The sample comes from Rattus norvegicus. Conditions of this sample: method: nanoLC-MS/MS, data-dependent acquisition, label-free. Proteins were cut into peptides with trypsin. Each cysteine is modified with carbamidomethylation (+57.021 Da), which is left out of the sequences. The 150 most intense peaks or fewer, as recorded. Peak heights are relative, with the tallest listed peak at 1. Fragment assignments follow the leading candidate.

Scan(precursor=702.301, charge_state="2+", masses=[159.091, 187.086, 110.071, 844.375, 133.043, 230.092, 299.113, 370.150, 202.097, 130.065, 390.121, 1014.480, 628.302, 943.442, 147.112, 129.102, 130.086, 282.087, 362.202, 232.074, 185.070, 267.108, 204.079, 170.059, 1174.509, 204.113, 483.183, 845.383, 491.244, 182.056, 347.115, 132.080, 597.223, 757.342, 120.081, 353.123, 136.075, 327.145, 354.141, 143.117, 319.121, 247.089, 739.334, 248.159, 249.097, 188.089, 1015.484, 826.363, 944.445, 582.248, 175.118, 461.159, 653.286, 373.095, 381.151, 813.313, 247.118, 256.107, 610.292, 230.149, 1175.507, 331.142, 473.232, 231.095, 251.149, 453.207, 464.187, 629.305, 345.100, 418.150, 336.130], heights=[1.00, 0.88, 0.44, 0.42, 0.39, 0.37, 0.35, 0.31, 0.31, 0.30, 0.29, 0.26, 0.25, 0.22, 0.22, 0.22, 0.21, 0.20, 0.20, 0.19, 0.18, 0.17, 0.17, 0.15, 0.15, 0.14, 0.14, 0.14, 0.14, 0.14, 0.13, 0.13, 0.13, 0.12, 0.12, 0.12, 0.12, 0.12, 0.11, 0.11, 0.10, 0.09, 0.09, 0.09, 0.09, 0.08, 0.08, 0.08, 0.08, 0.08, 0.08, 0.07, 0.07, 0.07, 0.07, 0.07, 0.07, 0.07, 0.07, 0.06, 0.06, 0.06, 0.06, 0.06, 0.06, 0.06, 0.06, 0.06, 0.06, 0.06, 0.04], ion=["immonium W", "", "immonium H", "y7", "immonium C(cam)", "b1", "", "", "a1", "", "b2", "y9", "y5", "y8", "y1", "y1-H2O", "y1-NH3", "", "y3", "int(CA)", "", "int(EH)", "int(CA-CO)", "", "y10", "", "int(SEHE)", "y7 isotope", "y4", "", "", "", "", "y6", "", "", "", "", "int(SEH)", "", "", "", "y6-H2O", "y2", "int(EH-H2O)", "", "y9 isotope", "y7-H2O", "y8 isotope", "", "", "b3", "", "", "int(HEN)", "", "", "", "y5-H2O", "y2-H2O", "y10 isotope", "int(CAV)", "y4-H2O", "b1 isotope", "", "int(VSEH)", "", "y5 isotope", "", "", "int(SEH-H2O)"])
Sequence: [+43.0058]-WCAVSEHENTK
Confidence in the match: high
Mods: carbamylation on the N-terminus; Elemental formula: C58H86N18O21S; Neutral mass: 1402.587 Da